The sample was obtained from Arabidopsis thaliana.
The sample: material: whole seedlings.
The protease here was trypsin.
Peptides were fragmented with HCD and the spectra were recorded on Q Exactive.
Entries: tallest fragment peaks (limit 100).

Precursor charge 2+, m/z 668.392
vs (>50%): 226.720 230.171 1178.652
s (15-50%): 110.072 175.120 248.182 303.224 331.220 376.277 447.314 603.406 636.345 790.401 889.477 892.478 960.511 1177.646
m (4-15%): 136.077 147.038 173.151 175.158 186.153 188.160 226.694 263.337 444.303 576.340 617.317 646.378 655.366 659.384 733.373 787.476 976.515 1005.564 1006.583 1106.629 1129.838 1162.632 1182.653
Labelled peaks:
- whole tag, 230.17
- a1, 303.22
- b1, 331.22
- y1, 376.28
- b2, 444.30
- y2, 447.31
- a3, 576.34
- y4, 603.41
- precursor-H2O++, 659.38
- b4, 733.37
- b5, 790.40
- b6, 889.48
- y6, 892.48
- b7, 960.51
- y7, 1005.56
- y7 iso1, 1006.58
Proposed peptides:
1. [+229.1629]-TLC[+57.0215]EGVAK[+229.1629] (high, 99%)
Molecular formula: C52[13C]8H104N12[15N]2O17S
Intensity explained: 48%
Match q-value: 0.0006